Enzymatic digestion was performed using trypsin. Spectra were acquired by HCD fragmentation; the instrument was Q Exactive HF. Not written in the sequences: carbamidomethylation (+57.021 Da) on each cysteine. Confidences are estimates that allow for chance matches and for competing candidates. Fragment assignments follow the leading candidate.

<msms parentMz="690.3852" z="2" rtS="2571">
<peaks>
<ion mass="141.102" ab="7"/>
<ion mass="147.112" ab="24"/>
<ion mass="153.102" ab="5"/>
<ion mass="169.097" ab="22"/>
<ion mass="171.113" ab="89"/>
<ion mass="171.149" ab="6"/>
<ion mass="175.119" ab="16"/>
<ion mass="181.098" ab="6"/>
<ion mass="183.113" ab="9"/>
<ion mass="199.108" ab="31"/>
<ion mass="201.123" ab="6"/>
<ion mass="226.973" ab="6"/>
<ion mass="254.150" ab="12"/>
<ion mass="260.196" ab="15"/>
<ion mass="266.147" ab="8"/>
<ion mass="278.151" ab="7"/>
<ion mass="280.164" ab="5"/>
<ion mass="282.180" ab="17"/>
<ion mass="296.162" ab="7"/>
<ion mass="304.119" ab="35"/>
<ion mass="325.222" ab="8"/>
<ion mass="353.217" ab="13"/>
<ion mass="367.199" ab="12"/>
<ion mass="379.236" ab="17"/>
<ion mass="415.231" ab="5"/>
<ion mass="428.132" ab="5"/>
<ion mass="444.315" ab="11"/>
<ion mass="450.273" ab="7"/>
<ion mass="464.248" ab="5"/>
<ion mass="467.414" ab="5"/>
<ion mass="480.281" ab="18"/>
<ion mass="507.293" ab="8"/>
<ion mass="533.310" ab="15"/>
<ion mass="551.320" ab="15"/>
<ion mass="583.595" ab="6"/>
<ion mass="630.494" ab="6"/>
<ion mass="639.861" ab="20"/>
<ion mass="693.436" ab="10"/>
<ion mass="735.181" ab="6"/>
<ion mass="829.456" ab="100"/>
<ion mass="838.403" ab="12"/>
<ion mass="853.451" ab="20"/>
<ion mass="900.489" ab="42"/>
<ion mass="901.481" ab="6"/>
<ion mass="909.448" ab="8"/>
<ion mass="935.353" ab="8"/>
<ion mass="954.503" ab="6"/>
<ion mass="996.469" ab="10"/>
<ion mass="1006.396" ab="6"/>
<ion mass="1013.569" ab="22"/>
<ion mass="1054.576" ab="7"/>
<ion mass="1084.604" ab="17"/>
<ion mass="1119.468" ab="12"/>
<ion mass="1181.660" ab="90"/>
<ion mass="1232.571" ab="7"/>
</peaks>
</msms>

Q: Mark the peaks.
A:
mz,ion
175.119,y1+ +R
829.456,y8+
415.231,y8++
900.489,y9+ +A
1013.569,y10+ +L
507.293,y10++
1084.604,y11+ +A
1181.660,y12+ +P
639.861,y13++ +P
199.108,b2+ +TP
296.162,b3+ +P
367.199,b4+ +A
480.281,b5+ +L
551.320,b6+ +A
181.098,b2-H2O+
278.151,b3-H2O+
533.310,b6-H2O+
171.113,a2+
141.102,PA-CO internal
169.097,PA internal
282.180,PAL internal
353.217,PALA internal
379.236,PPAL internal
450.273,PPALA internal

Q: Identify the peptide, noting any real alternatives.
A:
1. TPPALAPANLTSAR - 99%

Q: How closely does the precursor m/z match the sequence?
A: Calculated m/z: 690.3857; error: -0.7 ppm.

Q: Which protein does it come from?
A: Serine/arginine repetitive matrix 2 (SRRM2, A0A3Q1M0D6), residues 2339 to 2352.

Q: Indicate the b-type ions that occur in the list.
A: b2, b3, b4, b5 and b6.